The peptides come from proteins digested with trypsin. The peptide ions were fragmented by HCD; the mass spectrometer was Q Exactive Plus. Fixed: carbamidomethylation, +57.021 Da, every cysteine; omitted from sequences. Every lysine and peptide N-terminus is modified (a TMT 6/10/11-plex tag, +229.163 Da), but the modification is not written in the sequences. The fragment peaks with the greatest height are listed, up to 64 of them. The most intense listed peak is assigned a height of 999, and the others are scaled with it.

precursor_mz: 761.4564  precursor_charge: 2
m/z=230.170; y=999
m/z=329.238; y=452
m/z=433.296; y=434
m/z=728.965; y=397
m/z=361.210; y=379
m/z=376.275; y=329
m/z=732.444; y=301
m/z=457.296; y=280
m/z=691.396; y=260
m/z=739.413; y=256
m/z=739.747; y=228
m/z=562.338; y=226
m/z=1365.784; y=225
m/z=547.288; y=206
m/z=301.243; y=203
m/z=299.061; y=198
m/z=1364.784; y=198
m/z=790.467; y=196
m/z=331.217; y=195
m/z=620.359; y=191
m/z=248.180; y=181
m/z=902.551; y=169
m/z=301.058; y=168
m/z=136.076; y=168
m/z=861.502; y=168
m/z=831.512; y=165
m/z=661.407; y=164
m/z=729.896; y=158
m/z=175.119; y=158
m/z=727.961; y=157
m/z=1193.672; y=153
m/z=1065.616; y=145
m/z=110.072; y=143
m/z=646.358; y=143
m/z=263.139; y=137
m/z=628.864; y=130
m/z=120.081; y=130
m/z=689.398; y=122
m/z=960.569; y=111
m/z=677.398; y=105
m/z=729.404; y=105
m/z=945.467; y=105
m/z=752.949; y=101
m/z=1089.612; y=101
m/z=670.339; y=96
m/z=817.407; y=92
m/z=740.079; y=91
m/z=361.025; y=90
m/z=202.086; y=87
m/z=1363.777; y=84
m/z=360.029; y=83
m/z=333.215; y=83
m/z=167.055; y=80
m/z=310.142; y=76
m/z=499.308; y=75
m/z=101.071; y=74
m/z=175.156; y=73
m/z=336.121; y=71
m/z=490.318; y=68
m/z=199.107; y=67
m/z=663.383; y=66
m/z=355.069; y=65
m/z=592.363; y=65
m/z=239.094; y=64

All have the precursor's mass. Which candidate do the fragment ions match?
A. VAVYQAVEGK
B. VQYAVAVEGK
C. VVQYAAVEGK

Pick B, VQYAVAVEGK.

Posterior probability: 99%
Labelled peaks: y1 at 376.28; y2 at 433.30; y3 at 562.34; y4 at 661.41; y5 at 732.44; y6 at 831.51; y7 at 902.55; y8 at 1065.62; y9 at 1193.67; b1 at 329.24; b2 at 457.30; b3 at 620.36; b4 at 691.40; b5 at 790.47; b6 at 861.50; b7 at 960.57; b8 at 1089.61; a1 at 301.24; a3 at 592.36; imm. Q at 101.07; imm. Y at 136.08; intact tag at 230.17